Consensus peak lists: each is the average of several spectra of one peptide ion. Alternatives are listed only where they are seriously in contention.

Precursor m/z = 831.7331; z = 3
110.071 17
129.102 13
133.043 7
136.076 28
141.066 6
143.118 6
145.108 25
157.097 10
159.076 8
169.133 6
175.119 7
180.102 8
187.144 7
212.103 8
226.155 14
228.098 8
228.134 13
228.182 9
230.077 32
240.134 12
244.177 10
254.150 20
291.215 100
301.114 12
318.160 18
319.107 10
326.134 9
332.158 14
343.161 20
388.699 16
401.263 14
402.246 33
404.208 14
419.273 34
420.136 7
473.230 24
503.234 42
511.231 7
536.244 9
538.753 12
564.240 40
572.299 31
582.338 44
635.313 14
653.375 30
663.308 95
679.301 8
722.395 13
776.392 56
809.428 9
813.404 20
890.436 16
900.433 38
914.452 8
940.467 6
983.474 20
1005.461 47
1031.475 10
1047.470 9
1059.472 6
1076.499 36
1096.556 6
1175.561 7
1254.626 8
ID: [iTRAQ4plex]-VC[Carbamidomethyl]C[Carbamidomethyl]VLNDAVGTLM[Oxidation]SC[Carbamidomethyl]AYQK[iTRAQ4plex], almost certain
Modified residues: an iTRAQ 4-plex tag on the N-terminus, carbamidomethylation on C2, carbamidomethylation on C3, oxidation on M13, carbamidomethylation on C15 and an iTRAQ 4-plex tag on K19
Cleavages seen: 16 of 18
Residues whose order the peaks leave open: G10-L12
Assignments:
291.215,y1
663.308,b4
776.392,b5
1005.461,b7
582.338,y3
564.240,b3
900.433,y6
1076.499,b8
419.273,y2
402.246,y2-NH3
230.077,internal ND
653.375,y4
136.076,immonium Y
145.108,whole tag
983.474,y7-CH4SO
343.161,internal LND
813.404,y5
890.436,b6
401.263,y2-H2O
404.208,b2
635.313,a4
129.102,internal VG-CO
228.134,internal LN
301.114,internal NDA
157.097,internal VG
319.107,internal SC[Carbamidomethyl]A
244.177,b1
1047.470,y7
536.244,a3
1254.626,y10-CH4SO
159.076,internal GT
420.136,internal C[Carbamidomethyl]C[Carbamidomethyl]V
1175.561,b9
133.043,immonium C(cam)
141.066,internal GT-H2O
1096.556,y8-CH4SO
1059.472,b8-NH3

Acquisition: Material from Plasmodium falciparum was analysed. Frag. method: HCD.